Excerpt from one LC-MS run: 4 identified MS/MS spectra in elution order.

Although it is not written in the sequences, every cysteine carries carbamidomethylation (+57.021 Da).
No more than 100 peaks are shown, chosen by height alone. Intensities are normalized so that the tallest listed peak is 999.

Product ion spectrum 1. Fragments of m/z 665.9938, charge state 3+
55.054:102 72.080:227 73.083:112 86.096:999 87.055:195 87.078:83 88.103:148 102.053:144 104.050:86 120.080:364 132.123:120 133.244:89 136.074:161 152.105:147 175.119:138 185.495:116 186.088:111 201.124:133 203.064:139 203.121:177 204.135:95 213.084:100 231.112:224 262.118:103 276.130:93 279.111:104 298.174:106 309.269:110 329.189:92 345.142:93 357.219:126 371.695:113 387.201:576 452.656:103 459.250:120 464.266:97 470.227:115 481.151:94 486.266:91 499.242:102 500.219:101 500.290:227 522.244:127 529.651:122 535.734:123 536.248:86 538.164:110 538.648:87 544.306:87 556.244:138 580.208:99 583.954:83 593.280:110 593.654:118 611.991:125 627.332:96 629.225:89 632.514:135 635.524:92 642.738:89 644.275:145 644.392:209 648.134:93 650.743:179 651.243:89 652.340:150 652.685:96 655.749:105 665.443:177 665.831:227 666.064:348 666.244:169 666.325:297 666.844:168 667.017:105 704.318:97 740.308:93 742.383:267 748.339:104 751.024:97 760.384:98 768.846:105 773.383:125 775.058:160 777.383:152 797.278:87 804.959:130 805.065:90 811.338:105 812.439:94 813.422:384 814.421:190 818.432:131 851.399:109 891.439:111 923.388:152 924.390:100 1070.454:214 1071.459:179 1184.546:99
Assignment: VMYAQESNFIANQLPDR
How sure: very strong, 99%
Not ruled out: none
Modifications: none
Chemical formula: C87H134N24O28S
Precursor neutral mass: 1994.960 Da
What each peak is: y1 at 175.119, y3 at 387.201, y4 at 500.290, y6 at 742.383, y6^2 at 371.695, y7 at 813.422, b2 at 231.112, b5 at 593.280, b8 at 923.388, b9 at 1070.454, b6-H2O at 704.318, a2 at 203.121, int. QES at 345.142, imm V at 72.080, imm L/I at 86.096, imm N at 87.055, imm M at 104.050, imm F at 120.080, imm Y at 136.074, y7 isotope at 814.421, b8 isotope at 924.390, b9 isotope at 1071.459

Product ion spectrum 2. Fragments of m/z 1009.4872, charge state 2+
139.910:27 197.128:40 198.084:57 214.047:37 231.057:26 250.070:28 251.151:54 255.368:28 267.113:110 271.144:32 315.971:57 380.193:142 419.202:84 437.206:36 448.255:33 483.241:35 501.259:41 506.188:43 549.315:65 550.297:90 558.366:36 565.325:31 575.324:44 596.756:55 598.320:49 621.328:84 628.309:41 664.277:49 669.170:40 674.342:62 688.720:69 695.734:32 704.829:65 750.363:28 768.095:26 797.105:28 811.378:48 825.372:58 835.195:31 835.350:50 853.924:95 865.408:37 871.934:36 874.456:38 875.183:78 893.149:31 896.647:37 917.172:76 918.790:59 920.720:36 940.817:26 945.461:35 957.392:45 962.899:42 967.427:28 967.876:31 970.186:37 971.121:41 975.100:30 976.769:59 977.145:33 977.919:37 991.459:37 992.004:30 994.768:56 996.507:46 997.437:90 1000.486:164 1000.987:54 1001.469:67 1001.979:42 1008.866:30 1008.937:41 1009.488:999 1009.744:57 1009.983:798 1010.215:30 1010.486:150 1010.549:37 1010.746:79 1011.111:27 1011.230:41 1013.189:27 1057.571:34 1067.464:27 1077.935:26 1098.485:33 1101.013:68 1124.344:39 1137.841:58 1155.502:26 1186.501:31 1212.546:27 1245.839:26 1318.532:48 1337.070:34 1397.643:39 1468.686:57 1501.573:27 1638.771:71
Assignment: EHIGLAEGLGDYASGEMLR
How sure: strong, 90%
Not ruled out: none
Modifications: none
Chemical formula: C86H136N24O30S
Precursor neutral mass: 2016.960 Da
What each peak is: y10 at 1098.485, y13 at 1397.643, y14 at 1468.686, y16 at 1638.771, b2 at 267.113, b3 at 380.193, b4 at 437.206, b5 at 550.297, b6 at 621.328, b7 at 750.363, b12^2 at 628.309, y6-H2O at 674.342, y16-NH3^2 at 811.378, b4-H2O at 419.202, parent-H2O^2 at 1000.486, parent^2 at 1009.488, parent-H2O^2 isotope at 1000.987, parent^2 isotope at 1009.983, parent^2 2nd isotope at 1010.486

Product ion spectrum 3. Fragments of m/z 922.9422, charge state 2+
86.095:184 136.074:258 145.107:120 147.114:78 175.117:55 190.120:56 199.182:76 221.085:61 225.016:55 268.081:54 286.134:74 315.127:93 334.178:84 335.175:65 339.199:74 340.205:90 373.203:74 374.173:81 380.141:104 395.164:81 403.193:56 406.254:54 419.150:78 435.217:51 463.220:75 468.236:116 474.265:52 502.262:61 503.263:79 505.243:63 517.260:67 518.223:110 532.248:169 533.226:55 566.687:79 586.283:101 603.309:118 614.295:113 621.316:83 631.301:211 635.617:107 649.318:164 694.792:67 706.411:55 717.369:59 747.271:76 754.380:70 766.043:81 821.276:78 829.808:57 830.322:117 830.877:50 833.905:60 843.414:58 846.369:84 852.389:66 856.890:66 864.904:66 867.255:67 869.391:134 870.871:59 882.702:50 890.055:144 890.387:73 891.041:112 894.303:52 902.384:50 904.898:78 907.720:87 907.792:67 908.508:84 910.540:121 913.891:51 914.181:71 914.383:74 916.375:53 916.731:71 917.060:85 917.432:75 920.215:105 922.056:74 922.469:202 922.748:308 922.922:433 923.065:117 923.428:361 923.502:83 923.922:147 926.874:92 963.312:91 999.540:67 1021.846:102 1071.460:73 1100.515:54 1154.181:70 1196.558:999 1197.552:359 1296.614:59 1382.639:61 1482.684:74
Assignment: LGYESVPMVDDLYSTR
How sure: strong, 90%
Not ruled out: none
Modifications: none
Chemical formula: C81H125N19O28S
Precursor neutral mass: 1843.870 Da
What each peak is: y1 at 175.117, y6 at 754.380, y7 at 869.391, y10 at 1196.558, y12 at 1382.639, b3 at 334.178, b4 at 463.220, b6 at 649.318, b13 at 1482.684, y7-NH3 at 852.389, b5-H2O at 532.248, b6-H2O at 631.301, int. YES at 380.141, imm L/I at 86.095, imm Y at 136.074, y10 isotope at 1197.552

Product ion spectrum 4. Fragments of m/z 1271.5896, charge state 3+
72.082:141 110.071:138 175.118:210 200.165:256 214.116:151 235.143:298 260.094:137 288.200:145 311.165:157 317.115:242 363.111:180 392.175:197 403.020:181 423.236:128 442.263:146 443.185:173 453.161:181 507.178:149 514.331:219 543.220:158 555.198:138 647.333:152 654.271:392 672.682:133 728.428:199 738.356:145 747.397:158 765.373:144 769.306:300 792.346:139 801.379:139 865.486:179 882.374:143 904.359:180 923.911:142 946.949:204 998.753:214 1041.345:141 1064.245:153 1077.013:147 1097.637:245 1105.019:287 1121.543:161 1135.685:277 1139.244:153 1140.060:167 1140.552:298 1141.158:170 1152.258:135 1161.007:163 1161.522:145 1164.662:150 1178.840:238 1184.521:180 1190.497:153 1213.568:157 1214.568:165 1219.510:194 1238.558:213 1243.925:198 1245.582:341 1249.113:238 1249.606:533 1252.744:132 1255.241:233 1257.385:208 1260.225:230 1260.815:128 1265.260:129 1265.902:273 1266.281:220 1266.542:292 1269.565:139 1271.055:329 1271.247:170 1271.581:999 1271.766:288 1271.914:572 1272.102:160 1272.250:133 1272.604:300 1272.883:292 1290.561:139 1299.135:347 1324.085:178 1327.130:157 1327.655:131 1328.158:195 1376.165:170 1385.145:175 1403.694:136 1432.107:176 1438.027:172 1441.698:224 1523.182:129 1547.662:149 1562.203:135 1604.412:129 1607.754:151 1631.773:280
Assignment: VYEFDDYLDGVAFATDVGEVAEEEFHHPEITIR
How sure: strong, 90%
Not ruled out: none
Modifications: none
Chemical formula: C173H246N40O58
Precursor neutral mass: 3811.747 Da
What each peak is: y1 at 175.118, y2 at 288.200, y6 at 728.428, y7 at 865.486, y13 at 1607.754, y16^2 at 946.949, y20^2 at 1140.060, y21^2 at 1213.568, y22^2 at 1249.113, y24^2 at 1327.130, y32^3 at 1238.558, b3 at 392.175, b5 at 654.271, b6 at 769.306, y25-NH3^2 at 1376.165, a2 at 235.143, parent-NH3^3 at 1265.902, parent^3 at 1271.581, imm V at 72.082, imm H at 110.071, y20^2 isotope at 1140.552, y22^2 isotope at 1249.606, parent^3 isotope at 1271.914, parent^3 2nd isotope at 1272.250

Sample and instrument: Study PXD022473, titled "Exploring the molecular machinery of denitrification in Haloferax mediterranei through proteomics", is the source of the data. Sample: Haloferax mediterranei ATCC 33500. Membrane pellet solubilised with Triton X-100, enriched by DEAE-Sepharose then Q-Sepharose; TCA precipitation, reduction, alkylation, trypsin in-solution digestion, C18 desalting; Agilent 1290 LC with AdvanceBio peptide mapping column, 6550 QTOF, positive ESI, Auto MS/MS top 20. Recorded for this sample: strain: R-4 (ATCC 33500); material: membrane fraction (detergent micelles); genotype: wild type; treatment: anaerobic with 50 mM nitrate (denitrifying); time: 6 days anaerobic incubation; medium: 20% salt water with 0.5% yeast extract; extract: Triton X-100 solubilised membrane proteins; method: reversed-phase peptide LC, positive ESI QTOF, Auto MS/MS. Digested with trypsin. The experiment used CID for fragmentation.